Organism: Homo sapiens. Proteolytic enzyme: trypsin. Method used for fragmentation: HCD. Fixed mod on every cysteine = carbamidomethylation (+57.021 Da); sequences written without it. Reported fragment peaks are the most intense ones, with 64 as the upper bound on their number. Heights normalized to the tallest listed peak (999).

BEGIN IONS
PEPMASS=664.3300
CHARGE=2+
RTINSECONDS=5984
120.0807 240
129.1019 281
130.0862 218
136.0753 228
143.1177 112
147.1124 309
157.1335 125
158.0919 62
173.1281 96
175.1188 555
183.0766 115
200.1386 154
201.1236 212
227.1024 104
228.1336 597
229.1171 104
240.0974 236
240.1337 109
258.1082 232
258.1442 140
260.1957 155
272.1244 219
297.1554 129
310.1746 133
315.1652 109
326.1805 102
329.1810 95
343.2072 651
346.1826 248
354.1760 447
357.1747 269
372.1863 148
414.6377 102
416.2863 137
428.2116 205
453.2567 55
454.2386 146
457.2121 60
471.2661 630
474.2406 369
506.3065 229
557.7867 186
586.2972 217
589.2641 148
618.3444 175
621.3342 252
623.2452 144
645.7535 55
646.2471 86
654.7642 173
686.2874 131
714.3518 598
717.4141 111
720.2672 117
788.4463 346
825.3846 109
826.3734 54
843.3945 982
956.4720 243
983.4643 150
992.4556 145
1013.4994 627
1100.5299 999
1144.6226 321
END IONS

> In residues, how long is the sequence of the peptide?
The peptide is 12 residues long.

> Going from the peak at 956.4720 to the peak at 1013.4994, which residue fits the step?
They sit 57.0274 apart, and that matches glycine (G) (residue mass 57.0215).

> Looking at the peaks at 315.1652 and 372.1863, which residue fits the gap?
The gap equals 57.0211 and corresponds to glycine (G), which has a residue mass of 57.0215.

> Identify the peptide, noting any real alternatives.
[Carbamyl]-AISGLEQDQPAR, secure

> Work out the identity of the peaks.
- 158.0919: y1-NH3
- 173.1281: int(IS-CO)
- 175.1188: y1
- 200.1386: a2
- 201.1236: int(IS)
- 228.1336: b2
- 240.0974: int(EQ-H2O)
- 240.1337: int(ISG-H2O)
- 258.1082: int(EQ)
- 258.1442: int(ISG)
- 297.1554: b3-H2O
- 315.1652: b3
- 326.1805: y3-NH3
- 343.2072: y3
- 354.1760: b4-H2O
- 372.1863: b4
- 428.2116: int(GLEQ)
- 453.2567: y4-H2O
- 454.2386: y4-NH3
- 471.2661: y4
- 586.2972: y5
- 714.3518: y6
- 825.3846: y7-H2O
- 826.3734: y7-NH3
- 843.3945: y7
- 956.4720: y8
- 1013.4994: y9
- 1100.5299: y10

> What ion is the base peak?
The identity of the m/z 1100.5299 peak is y10: the last 10 residues (SGLEQDQPAR), charge 1+.